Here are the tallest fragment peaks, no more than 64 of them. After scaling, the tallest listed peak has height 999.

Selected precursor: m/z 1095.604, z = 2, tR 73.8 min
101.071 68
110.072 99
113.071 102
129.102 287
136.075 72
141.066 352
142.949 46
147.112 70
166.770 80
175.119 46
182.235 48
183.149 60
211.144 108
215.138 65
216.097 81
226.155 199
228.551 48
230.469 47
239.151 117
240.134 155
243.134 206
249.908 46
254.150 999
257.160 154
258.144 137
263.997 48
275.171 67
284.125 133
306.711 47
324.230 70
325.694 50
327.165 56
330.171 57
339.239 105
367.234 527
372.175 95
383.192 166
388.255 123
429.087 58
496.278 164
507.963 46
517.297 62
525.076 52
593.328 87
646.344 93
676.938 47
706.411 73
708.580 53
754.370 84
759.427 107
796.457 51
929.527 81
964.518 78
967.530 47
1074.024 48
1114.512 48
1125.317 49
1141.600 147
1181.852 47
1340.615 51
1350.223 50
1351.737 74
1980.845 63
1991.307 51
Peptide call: (carb)-PLLESQKPLPDAVLEELQK [0.99]
PTMs: carbamylation on the N-terminus | Molecular formula: C98H164N24O32 | Calculated mass: 2189.1943 Da | Intensity explained: 70% | From protein: Superkiller complex protein 3 (SKIC3, Q6PGP7) | Position in protein: 1373-1391 | Order not fixed by the main ion series: S5-K7, P8-L9, P10-D11, A12-V13
Annotation:
y1 147.112
y2 275.171
y3 388.255
y4 517.297
y5 646.344
y6 759.427
y8 929.527
y10 1141.600
y12 1351.737
b1 141.066
b2 254.150
b3 367.234
b4 496.278
y1-H2O 129.102
y2-H2O 257.160
y2-NH3 258.144
a1 113.071
a2 226.155
a3 339.239
PL-CO internal 183.149
PL internal 211.144
LE-CO internal 215.138
SQ internal 216.097
LE internal 243.134
PDA internal 284.125
LEE internal 372.175
PDAV internal 383.192
PLPDAV internal 593.328
Imm-Q 101.071

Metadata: This sample is of Homo sapiens origin. Recorded for this sample: clinical group: histologically normal; time: adult; material: CD4+ T cells; extract: basic reversed-phase peptide fractionation; method: basic reversed-phase fractionation, LTQ Orbitrap Velos; fraction: 18. Enzyme: trypsin. Fragmentation mode: HCD.